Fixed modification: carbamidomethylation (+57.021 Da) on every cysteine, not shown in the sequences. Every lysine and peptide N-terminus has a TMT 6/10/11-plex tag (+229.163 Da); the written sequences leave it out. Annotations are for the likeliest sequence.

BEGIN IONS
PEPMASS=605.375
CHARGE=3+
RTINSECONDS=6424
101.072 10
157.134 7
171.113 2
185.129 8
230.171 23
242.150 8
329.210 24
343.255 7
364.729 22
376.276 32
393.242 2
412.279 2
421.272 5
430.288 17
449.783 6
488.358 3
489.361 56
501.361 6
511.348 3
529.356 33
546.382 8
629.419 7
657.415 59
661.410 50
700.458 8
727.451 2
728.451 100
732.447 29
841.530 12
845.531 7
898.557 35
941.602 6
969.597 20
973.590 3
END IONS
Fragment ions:
101.072  immonium Q
157.134  internal AL-CO
171.113  internal LG
185.129  internal AL
230.171  tag ion
242.150  internal ALG
343.255  b1+
376.276  y1+
412.279  b2-H2O+
430.288  b2+
449.783  y7-H2O++
489.361  y2+
501.361  a3+
511.348  b3-H2O+
529.356  b3+
629.419  a4+
657.415  b4+
661.410  y4+
700.458  a5+
728.451  b5+
732.447  y5+
841.530  b6+
845.531  y6+
898.557  b7+
941.602  a8+
969.597  b8+
973.590  y8+
Peptide call: LSVQALGALAGDLK
Confidence: high, 99%
Close rivals: none in contention
PTMs: only the fixed ones
Formula: C76[13C]8H146N18[15N]2O23
Backbone bonds with an ion: 12 of 13
Protein: creatine kinase (ckba, A0A8M6Z2B4)
Protein positions: 158-171
Species: Danio rerio
Observed mass: 1813.103 Da

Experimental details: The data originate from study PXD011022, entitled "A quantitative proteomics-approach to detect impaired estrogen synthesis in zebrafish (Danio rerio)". The analysed material came from Danio rerio. Recorded for this sample: material: testis; time: 21 days exposure. Protein digestion was performed with trypsin. The peptides were measured on Q Exactive.